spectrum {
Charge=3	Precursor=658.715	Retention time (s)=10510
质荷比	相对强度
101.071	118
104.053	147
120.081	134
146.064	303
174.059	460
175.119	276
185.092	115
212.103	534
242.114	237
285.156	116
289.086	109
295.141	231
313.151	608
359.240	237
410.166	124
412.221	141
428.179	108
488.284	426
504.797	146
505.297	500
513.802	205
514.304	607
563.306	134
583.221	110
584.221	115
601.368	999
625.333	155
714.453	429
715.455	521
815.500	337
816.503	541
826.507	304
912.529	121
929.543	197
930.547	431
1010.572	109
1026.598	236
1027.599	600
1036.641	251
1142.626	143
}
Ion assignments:
826.507	y7
1036.641	y9 +PL
242.114	b2 +(+42.01)-AQ
313.151	b3 +A
412.221	b4 +V
625.333	b6 +NV
295.141	b3-18
285.156	a3
101.071	Q immonium
Best hit: (+42.01)-AQAVNVAELPLPQLEVLK (prob. 90%)
Modifications: acetylation on the N-terminus
Molecular formula: C90H152N22O27
Share of listed intensity explained: 19%
Bond coverage: 6 of 17
Protein's organism: Gallus gallus
Residues the ladder does not order: A1-Q2, N5-V6, A7-L9, P10-L11, P12-K18

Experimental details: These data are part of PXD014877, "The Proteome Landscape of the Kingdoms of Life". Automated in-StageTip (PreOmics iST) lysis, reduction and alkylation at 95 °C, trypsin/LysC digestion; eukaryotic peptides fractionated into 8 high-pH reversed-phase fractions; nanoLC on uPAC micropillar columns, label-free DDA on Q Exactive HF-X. Sample details: organism: Gallus gallus; fraction: high-pH fraction 7. Cleaved with trypsin. MS/MS fragmentation: HCD.